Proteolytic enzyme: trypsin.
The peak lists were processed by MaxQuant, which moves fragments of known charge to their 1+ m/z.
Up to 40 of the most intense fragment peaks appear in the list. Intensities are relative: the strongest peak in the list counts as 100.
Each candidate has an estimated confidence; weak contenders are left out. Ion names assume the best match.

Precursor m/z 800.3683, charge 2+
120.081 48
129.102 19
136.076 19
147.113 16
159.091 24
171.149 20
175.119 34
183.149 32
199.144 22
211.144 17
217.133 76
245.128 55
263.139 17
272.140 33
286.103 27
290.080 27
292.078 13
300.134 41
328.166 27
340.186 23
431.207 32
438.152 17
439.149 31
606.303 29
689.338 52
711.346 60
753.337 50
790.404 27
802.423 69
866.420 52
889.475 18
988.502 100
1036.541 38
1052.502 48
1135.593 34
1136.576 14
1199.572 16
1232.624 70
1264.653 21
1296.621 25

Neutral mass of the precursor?
1598.722 Da; that is (m/z − 1.00728) times 2.

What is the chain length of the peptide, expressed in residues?
Peptide length = 13 residues.

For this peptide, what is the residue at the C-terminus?
R, that is, arginine.

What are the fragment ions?
y1 +R = 175.119, y5 = 606.303, y6 +M[Oxidation] = 753.337, y7 +I = 866.420, y8 +W = 1052.502, y9 +F = 1199.572, y10 +P = 1296.621, y6-CH4SO = 689.338, y7-CH4SO = 802.423, y8-CH4SO = 988.502, y10-CH4SO = 1232.624, b3-H2O = 286.103, internal PFW = 431.207, imm. F = 120.081, imm. W = 159.091

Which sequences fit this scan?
{"DSTPFWIM[Oxidation]C[Carbamidomethyl]SALR": 0.99}

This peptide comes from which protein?
NEDD8-activating enzyme E1 regulatory subunit (LOC118281876, A0A2H1WS32, Spodoptera frugiperda), residues 305 to 317.

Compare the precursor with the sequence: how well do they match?
theoretical_mz=800.3683; error=-0.1 ppm.

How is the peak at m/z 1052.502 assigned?
The m/z 1052.502 peak is y8, meaning the last 8 residues (WIMCSALR), charge 1+.

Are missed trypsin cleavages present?
None present.